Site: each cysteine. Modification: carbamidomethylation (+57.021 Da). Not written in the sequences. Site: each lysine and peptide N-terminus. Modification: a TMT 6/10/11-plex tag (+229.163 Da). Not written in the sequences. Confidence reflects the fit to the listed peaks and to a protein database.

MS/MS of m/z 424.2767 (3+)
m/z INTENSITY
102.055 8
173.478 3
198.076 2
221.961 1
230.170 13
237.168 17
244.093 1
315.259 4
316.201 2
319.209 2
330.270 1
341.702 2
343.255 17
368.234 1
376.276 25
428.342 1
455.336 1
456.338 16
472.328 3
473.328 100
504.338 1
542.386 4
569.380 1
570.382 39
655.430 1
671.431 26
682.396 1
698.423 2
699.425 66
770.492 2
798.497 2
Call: LLNEVPK
Posterior probability: 0.95
Modified residues: only the fixed ones
Precursor mass error: +1.6 ppm
Intensity explained: 93%
Peak labels: imm E 102.06, cleaved tag 230.17, y2++ 237.17, internal-NE 244.09, a1+ 315.26, b1+ 343.26, y1+ 376.28, a2+ 428.34, b2+ 456.34, y2+ 473.33, a3+ 542.39, b3+ 570.38, a4+ 671.43, b4-NH3+ 682.40, b4+ 699.43, b5+ 798.50

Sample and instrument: This sample is of Chlamydomonas reinhardtii origin. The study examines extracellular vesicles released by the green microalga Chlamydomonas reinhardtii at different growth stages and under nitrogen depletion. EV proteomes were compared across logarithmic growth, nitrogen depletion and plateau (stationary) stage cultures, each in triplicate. Recorded for this sample: material: extracellular vesicles from culture medium. Enzyme used for proteolysis: trypsin. The fragmentation method was HCD, and the measurements were made on Orbitrap Fusion.